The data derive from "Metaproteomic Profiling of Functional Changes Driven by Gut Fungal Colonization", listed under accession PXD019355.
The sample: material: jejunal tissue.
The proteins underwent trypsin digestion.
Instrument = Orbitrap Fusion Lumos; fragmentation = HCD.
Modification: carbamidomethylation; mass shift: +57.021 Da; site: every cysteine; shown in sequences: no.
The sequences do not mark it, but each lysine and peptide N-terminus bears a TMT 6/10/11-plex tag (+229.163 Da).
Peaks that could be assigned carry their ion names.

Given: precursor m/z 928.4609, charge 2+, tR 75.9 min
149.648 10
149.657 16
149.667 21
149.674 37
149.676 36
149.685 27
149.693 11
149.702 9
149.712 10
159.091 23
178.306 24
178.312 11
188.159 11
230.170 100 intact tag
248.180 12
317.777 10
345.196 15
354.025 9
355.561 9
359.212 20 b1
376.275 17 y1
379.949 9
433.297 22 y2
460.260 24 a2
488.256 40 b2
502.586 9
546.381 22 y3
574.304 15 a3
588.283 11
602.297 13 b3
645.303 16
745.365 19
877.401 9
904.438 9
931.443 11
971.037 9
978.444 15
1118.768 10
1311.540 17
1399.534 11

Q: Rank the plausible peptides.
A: EENPYDSMDIGK
Probability correct: 0.99

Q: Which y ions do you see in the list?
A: y1, y2 and y3.

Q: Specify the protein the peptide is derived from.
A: Angiotensin-converting enzyme 2 (Ace2, Q8R0I0), residues 777 to 788.

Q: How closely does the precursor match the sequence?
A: With a calculated m/z of 928.4610, the error comes to -0.1 ppm.

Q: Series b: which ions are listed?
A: b1, b2 and b3.